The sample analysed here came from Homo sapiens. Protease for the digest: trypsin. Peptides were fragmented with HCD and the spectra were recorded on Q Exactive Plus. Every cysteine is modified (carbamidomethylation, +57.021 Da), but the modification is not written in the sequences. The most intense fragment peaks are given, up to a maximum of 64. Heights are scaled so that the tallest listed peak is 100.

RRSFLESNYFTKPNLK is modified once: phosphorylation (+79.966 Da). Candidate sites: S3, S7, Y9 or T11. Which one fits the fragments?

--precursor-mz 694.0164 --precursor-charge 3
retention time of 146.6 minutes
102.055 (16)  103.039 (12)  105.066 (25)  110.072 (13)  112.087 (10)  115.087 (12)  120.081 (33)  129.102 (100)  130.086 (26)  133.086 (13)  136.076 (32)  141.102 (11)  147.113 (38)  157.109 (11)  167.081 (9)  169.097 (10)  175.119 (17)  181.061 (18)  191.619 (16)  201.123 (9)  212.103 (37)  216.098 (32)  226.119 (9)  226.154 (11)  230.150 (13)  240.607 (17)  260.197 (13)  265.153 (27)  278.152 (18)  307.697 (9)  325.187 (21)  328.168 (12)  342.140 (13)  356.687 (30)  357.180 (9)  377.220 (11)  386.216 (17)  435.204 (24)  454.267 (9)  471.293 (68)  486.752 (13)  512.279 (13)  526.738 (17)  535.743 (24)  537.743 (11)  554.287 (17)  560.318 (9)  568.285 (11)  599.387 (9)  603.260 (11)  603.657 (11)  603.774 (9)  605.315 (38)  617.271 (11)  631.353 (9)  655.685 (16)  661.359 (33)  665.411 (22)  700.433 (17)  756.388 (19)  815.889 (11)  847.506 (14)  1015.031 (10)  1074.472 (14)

S3 is the modified position, so the peptide reads RRS[+79.9663]FLESNYFTKPNLK. b3++ at 240.607 and b6++ at 435.204 will fit S3 but will not fit S7. b3++ at 240.607, b6++ at 435.204 and b8++ at 535.743 can be matched with the modification on S3, but not with it on Y9. Ion evidence (b3++ at 240.607, b6++ at 435.204 and b8++ at 535.743) fits S3, not T11.

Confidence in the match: very strong
Fragment annotation:
y1-H2O: 129.102
y4: 471.293
y1: 147.113
PN internal: 212.103
imm(F): 120.081
precursor-H3PO4+++: 661.359
imm(Y): 136.076
b4-H3PO4++: 265.153
y1-NH3: 130.086
b6++: 435.204
b8++: 535.743
PNL internal: 325.187
b12-H3PO4++: 756.388
b3++: 240.607
b8-H2O++: 526.738
y6: 700.433
b6-H3PO4++: 386.216
b3-H3PO4++: 191.619
imm(E): 102.055
y7: 847.506
y2: 260.197
TK internal: 230.150
b8-H3PO4++: 486.752
b9++: 617.271
FTK internal: 377.220
b2++: 157.109
b9-H3PO4++: 568.285
KP internal: 226.154
imm(R-NH3): 112.087
y4-NH3: 454.267
y5: 599.387